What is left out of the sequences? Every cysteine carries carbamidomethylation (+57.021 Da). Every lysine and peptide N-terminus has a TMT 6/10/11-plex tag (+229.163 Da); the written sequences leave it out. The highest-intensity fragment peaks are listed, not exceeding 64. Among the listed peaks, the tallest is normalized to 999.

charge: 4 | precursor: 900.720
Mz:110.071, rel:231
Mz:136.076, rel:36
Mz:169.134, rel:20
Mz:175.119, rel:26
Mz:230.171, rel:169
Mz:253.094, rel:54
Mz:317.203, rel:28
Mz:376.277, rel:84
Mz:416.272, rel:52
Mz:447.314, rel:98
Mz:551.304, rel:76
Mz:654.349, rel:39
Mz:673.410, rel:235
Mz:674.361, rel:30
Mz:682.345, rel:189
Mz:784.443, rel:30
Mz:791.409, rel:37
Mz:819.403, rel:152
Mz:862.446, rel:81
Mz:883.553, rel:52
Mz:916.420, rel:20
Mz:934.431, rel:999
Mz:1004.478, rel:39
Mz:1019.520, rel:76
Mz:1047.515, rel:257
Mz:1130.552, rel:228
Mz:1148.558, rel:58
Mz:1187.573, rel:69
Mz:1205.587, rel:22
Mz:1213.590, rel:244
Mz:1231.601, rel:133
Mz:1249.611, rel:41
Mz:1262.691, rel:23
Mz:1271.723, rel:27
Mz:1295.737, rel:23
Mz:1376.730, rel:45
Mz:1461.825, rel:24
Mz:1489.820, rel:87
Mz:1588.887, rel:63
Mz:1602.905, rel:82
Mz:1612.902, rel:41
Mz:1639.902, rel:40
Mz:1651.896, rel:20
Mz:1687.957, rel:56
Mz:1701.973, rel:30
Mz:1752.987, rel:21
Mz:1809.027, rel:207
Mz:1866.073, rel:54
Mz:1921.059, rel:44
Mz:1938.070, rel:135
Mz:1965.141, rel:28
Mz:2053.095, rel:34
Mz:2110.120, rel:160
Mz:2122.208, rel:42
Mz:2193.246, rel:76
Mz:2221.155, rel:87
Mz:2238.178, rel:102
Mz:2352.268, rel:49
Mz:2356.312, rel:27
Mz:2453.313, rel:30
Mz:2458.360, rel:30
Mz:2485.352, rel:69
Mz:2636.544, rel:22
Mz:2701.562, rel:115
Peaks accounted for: [(376.277, "y1 +K"), (447.314, "y2 +A"), (673.410, "y4 +PE"), (883.553, "y6 +PL"), (1271.723, "y9 +PYQ"), (1612.902, "y12 +GQR"), (1809.027, "y14 +PV"), (1938.070, "y15 +E"), (2053.095, "y16 +D"), (2110.120, "y17 +G"), (2238.178, "y18 +Q"), (317.203, "b1 +S"), (551.304, "b3 +FS"), (682.345, "b4 +M"), (819.403, "b5 +H"), (934.431, "b6 +D"), (1047.515, "b7 +L"), (1148.558, "b8 +T"), (1249.611, "b9 +T"), (1921.059, "y15-NH3"), (2221.155, "y18-NH3"), (916.420, "b6-H2O"), (1130.552, "b8-H2O"), (1231.601, "b9-H2O"), (654.349, "a4"), (791.409, "a5"), (1019.520, "a7"), (253.094, "HD internal"), (110.071, "imm(H)"), (136.076, "imm(Y)"), (230.171, "tag ion")]
Hits:
1. SFSMHDLTTIQGDEPVGQRPYQPLPEAK	near certain
Modified residues: only the fixed ones; Molecular formula: C154[13C]8H253N39[15N]2O49S; Monoisotopic mass: 3598.8496 Da; Intensity explained: 71%; Organism: Homo sapiens; Order not fixed by the main ion series: F2-S3, P15-V16, G17-R19, P20-Q22, P23-L24, P25-E26

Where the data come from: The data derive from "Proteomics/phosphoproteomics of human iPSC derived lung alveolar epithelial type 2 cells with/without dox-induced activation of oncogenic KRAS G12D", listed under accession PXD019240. Sample origin: Homo sapiens. Sample conditions: strain: iPSC line with NKX2-1 GFP and SFTPC tdTomato reporters; material: iPSC-derived alveolar epithelial type 2 cells; genotype: doxycycline-inducible KRAS G12D in AAVS1; extract: whole proteome; tmt mix: doxycycline vs vehicle. Enzymatic digestion was performed using trypsin. Spectra were acquired on Q Exactive HF-X. Fragment m/z values are singly charged equivalents where a charge could be assigned, and as recorded otherwise.